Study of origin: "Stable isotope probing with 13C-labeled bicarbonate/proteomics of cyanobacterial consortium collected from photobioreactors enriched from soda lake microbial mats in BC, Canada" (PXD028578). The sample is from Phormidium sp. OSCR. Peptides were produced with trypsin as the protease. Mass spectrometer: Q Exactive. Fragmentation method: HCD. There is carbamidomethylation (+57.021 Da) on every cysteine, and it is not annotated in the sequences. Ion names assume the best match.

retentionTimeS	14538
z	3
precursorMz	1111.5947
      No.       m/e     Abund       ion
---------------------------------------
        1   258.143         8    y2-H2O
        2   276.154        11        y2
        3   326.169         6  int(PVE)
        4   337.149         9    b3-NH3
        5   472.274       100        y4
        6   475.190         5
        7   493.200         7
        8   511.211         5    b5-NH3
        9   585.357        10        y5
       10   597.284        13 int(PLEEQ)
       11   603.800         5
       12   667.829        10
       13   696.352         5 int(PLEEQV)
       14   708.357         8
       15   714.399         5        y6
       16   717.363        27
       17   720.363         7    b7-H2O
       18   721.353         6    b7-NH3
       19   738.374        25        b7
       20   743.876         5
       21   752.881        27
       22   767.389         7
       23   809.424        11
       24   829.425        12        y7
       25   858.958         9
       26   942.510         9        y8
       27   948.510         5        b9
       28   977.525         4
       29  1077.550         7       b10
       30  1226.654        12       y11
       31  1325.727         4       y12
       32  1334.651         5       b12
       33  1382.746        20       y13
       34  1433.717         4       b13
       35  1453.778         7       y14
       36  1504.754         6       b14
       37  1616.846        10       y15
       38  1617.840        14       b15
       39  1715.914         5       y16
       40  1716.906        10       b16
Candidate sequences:
  QPQSSPLPLEEQVAIVYAGVNGLLDEIPVEK	90%
  PQQSSPLPLEEQVAIVYAGVNGLLDEIPVEK	10%
Chemical formula: C150H242N36O49 | Calculated mass: 3331.7551 Da | Mass error: +2.1 ppm | Bonds covered: 18 of 30 | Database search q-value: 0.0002 | Precursor neutral mass: 3331.762 Da